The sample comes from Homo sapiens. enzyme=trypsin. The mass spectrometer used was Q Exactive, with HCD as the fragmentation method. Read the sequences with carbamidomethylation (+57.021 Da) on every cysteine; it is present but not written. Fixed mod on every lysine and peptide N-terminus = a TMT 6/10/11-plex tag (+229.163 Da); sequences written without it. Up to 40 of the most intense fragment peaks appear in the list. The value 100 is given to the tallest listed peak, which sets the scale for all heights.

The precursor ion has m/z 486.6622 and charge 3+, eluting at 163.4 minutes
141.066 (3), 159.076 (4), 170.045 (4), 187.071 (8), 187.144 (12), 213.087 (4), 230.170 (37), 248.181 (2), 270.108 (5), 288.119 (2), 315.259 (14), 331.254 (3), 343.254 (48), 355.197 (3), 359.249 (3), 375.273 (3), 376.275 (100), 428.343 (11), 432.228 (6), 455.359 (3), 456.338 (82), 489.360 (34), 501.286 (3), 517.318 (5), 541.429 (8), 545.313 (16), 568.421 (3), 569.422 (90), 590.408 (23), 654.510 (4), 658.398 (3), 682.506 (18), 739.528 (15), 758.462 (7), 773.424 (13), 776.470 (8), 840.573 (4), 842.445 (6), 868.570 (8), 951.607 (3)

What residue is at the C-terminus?
Lysine, K.

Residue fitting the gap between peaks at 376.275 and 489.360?
For a gap of 113.085, the match is leucine or isoleucine (L/I), with residue mass 113.084.

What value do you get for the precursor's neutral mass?
1456.965 Da = 3 × (m/z − 1.00728).

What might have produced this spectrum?
LILIGETIK
Chance of being right: 99%

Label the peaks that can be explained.
159.076 = GE-CO internal | 187.071 = GE internal | 230.170 = cleaved tag | 270.108 = GET-H2O internal | 288.119 = GET internal | 315.259 = a1 | 343.254 = b1 | 359.249 = y1-NH3 | 376.275 = y1 | 428.343 = a2 | 456.338 = b2 | 489.360 = y2 | 541.429 = a3 | 569.422 = b3 | 590.408 = y3 | 654.510 = a4 | 682.506 = b4 | 739.528 = b5 | 758.462 = y5-H2O | 776.470 = y5 | 840.573 = a6 | 868.570 = b6 | 951.607 = b7-H2O

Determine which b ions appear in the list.
b1, b2, b3, b4, b5 and b6.

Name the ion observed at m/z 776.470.
The peak at m/z 776.470 is the ion y5, which here means the last 5 residues (GETIK), charge 1+.